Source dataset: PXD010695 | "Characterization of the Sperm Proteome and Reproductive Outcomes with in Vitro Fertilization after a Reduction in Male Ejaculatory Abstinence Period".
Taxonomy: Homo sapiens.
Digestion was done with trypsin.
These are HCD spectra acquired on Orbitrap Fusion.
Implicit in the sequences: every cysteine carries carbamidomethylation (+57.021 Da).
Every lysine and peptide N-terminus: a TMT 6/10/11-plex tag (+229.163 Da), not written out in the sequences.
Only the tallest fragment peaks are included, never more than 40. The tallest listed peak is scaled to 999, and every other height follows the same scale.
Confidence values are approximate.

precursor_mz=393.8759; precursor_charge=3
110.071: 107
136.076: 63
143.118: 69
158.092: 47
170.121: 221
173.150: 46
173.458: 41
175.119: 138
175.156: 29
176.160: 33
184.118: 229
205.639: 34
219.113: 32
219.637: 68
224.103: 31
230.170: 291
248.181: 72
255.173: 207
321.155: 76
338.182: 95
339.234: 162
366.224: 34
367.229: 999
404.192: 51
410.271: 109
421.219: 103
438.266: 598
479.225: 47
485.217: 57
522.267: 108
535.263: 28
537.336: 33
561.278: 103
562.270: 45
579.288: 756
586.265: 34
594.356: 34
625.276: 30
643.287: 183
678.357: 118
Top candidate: HAVGTM(+15.99)YR, almost certain
Modified residues: oxidation on M6
Molecular formula: C48[13C]4H83N14[15N]O14S
Precursor error: -0.9 ppm
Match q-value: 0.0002
From protein: Mitochondrial thiamine pyrophosphate carrier (SLC25A19, Q9HC21)
Position in protein: 160-167
Assigned peaks: 110.071 -> imm H, 136.076 -> imm Y, 158.092 -> y1-NH3, 175.119 -> y1, 184.118 -> b1++, 219.637 -> b2++, 230.170 -> whole tag, 321.155 -> y2-NH3, 338.182 -> y2, 339.234 -> a1, 367.229 -> b1, 410.271 -> a2, 421.219 -> y3-CH4SO, 438.266 -> b2, 485.217 -> y3, 522.267 -> y4-CH4SO, 537.336 -> b3, 579.288 -> y5-CH4SO, 586.265 -> y4, 594.356 -> b4, 625.276 -> y5-H2O, 643.287 -> y5, 678.357 -> y6-CH4SO